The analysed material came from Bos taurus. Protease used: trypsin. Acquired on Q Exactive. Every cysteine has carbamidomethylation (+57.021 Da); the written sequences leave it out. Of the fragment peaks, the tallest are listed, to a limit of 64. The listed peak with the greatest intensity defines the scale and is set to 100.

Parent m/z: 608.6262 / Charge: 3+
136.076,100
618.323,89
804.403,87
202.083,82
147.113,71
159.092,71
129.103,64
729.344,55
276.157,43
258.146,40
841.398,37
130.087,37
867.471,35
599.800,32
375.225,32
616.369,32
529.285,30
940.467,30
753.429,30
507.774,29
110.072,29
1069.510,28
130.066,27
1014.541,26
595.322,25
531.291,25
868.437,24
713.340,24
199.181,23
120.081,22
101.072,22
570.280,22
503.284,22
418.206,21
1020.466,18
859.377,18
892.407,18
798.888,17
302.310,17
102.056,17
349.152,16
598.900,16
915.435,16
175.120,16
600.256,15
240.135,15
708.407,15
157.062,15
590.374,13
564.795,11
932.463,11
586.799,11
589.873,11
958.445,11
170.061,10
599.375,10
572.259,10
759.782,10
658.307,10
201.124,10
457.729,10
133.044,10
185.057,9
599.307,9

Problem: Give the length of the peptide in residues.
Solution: Residues: 15.

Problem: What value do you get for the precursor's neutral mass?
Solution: 1822.857 Da, calculated as (m/z − 1.00728) × 3.

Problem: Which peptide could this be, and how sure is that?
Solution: DGEKVEAYQWSINER - 99%

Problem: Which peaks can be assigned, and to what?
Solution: y1 = 175.120, y3 = 418.206, y4 = 531.291, y5 = 618.323, y6 = 804.403, y7 = 932.463, y14+++ = 570.280, b6 = 658.307, b7 = 729.344, b8 = 892.407, b9 = 1020.466, y7-NH3 = 915.435, y7-H2O++ = 457.729, imm Q = 101.072, imm E = 102.056, imm Y = 136.076, imm W = 159.092